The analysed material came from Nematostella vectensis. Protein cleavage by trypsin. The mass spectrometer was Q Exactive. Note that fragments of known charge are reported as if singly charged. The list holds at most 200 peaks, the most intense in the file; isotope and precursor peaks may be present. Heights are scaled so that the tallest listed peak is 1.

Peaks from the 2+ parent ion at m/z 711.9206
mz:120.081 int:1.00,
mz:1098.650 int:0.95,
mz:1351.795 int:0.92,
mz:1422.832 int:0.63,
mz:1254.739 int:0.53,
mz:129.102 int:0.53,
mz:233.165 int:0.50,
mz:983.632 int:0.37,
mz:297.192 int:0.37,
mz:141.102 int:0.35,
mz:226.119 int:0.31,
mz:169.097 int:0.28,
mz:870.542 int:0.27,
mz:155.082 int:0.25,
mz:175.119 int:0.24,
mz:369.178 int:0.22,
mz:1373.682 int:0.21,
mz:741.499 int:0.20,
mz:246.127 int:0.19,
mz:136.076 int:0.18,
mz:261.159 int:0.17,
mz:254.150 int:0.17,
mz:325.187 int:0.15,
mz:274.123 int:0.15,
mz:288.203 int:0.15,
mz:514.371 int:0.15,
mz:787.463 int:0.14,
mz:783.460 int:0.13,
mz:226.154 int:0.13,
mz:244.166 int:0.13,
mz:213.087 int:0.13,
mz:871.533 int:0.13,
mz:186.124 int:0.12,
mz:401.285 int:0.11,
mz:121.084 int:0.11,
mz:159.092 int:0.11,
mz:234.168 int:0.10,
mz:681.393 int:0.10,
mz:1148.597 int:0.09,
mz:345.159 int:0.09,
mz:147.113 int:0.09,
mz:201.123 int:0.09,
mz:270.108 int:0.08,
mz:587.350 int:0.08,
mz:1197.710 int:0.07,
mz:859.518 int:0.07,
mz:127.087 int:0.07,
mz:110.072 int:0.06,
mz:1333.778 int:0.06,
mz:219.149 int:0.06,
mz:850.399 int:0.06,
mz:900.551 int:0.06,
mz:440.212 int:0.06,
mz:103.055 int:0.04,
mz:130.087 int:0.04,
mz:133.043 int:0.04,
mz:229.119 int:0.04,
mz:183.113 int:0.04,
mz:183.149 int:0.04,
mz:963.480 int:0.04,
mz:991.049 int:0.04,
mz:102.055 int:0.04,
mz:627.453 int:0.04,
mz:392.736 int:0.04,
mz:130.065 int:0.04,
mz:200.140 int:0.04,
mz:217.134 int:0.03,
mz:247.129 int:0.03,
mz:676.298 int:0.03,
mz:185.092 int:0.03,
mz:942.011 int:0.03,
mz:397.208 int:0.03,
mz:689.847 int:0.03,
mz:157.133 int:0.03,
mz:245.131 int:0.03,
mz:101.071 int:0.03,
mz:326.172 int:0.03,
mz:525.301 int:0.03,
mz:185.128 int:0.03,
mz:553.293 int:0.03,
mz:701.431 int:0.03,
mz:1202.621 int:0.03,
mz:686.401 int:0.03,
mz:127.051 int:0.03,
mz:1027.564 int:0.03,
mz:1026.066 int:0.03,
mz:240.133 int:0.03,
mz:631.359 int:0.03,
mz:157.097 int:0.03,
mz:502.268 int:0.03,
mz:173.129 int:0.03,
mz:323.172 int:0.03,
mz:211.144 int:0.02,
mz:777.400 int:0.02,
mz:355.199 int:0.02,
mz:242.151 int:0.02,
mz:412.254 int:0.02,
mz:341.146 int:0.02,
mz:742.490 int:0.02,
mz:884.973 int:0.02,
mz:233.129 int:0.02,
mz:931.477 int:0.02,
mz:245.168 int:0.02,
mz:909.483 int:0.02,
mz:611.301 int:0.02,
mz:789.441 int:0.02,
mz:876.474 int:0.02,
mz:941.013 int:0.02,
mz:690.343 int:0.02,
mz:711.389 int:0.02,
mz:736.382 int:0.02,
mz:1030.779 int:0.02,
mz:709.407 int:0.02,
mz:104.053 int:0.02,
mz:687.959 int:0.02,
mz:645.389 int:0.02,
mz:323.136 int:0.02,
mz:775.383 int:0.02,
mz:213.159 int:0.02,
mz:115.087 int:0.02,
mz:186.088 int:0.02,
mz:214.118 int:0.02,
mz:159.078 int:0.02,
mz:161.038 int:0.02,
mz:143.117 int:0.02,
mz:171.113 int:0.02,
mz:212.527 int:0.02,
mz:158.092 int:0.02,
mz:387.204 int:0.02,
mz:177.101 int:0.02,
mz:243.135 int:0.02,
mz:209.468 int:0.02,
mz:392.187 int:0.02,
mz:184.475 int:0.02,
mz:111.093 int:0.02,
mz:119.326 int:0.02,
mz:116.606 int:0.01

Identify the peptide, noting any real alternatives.
* APGVDLENILILR | high, 99%

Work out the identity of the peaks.
- E immonium, 102.055
- a2, 141.102
- y1-NH3, 158.092
- b2, 169.097
- y1, 175.119
- b3, 226.119
- internal-PGV, 254.150
- y2, 288.203
- a4, 297.192
- b4, 325.187
- internal-PGVD, 369.178
- y3, 401.285
- b5, 440.212
- y4, 514.371
- a6, 525.301
- b6, 553.293
- internal-PGVDLE, 611.301
- y5, 627.453
- y6, 741.499
- y7, 870.542
- y8, 983.632
- y9, 1098.650
- y10, 1197.710
- y11, 1254.739
- y12-H2O, 1333.778
- y12, 1351.795
- precursor, 1422.832

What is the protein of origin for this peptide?
Rieske domain-containing protein (NEMVEDRAFT_v1g86396, A7RMA2), residues 241 to 253.

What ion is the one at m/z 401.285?
At m/z 401.285 the ion is y3, which denotes the last 3 residues (ILR), charge 1+.

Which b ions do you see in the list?
b2, b3, b4, b5 and b6.

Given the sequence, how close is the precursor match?
The theoretical m/z is 711.9194, which gives an error of +1.7 ppm.